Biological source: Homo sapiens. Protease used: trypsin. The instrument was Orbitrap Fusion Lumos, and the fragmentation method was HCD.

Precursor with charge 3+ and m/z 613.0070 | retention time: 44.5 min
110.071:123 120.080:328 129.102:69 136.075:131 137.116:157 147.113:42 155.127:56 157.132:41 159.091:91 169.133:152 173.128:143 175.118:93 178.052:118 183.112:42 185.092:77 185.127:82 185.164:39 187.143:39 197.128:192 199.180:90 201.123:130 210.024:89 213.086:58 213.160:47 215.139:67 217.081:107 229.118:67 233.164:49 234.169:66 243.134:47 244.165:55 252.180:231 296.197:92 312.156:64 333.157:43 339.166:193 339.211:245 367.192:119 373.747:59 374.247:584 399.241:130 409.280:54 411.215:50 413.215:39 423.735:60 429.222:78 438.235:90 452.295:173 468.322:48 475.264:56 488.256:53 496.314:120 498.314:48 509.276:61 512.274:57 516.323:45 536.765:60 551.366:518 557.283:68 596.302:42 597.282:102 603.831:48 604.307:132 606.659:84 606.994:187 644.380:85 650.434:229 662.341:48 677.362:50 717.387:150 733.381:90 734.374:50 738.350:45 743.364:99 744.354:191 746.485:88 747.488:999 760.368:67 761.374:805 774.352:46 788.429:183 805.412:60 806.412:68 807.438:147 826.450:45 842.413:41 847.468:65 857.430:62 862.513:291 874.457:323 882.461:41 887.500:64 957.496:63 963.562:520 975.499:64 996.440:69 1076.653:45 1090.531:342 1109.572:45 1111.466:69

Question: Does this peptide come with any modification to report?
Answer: Yes. What should be reported: a heavy SILAC label on K1 and a heavy SILAC label on K16.

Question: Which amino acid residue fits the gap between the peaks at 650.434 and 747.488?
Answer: The observed gap, 97.054, agrees with the residue mass of proline (P), 97.053.

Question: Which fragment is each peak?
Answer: Imm-F = 120.08, Imm-Y = 136.08, y1-H2O = 137.12, y1 = 155.13, internal PV-CO = 169.13, internal LS-CO = 173.13, internal LS-H2O = 183.11, internal SP = 185.09, internal VL-CO = 185.16, internal IT-CO = 187.14, internal PV = 197.13, internal LS = 201.12, internal DP = 213.09, internal VL = 213.16, internal IT = 215.14, internal TD = 217.08, y2-H2O = 234.17, y2 = 252.18, internal PVV = 296.20, internal DPV = 312.16, internal QGF = 333.16, y3 = 339.21, y7++ = 374.25, internal PVVL = 409.28, b3-H2O = 411.22, b3 = 429.22, y4 = 452.30, b8++ = 488.26, internal PVVLS = 496.31, b9-H2O++ = 536.77, y5 = 551.37, b4 = 557.28, b5-NH3 = 597.28, y6 = 650.43, a6 = 733.38, b6-H2O = 743.36, y7 = 747.49, b6 = 761.37, b7-NH3 = 857.43, y8 = 862.51, b7 = 874.46, b8-H2O = 957.50, y9 = 963.56, b8 = 975.50, y10 = 1076.65, b9 = 1090.53

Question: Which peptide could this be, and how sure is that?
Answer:
#1 K[+8.0142]YEQGFITDPVVLSPK[+8.0142] (99%)

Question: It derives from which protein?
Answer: Inosine-5'-monophosphate dehydrogenase 2 (IMPDH2, P12268), residues 109 to 124.

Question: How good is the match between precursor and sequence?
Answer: Theoretical m/z 613.0074; mass error -0.7 ppm.

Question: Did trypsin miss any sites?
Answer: Missed cleavages: none.